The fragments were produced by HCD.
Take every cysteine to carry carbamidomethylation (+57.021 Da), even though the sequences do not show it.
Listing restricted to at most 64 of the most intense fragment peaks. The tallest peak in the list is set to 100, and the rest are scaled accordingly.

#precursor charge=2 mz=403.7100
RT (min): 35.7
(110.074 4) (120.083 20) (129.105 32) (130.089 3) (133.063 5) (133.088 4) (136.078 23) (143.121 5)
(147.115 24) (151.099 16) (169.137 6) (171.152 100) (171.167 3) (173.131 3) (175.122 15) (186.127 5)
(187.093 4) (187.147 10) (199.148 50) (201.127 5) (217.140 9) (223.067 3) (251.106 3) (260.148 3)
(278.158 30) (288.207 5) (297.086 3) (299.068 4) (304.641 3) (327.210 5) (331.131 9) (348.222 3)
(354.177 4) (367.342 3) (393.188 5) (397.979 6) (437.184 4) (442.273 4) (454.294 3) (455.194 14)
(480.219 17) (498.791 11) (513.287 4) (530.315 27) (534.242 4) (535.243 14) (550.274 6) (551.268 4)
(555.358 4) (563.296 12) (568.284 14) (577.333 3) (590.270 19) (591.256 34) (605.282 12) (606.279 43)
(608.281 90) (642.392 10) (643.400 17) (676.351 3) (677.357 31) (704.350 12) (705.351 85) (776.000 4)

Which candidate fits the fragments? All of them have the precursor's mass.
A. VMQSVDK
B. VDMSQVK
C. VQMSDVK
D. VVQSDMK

D

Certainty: 99%
Labelled peaks: a(2) 171.152 | y(5) 608.281 | b(2) 199.148 | y(5)-17 591.256 | y(1)-18 129.105 | y(2) 278.158 | y(1) 147.115 | y(5)-18 590.270 | y(4) 480.219 | QSD internal 331.131 | y(3) 393.188 | b(3) 327.210 | y(6)^2 354.177 | y(1)-17 130.089 | y(2)-18 260.148 | y(5)^2 304.641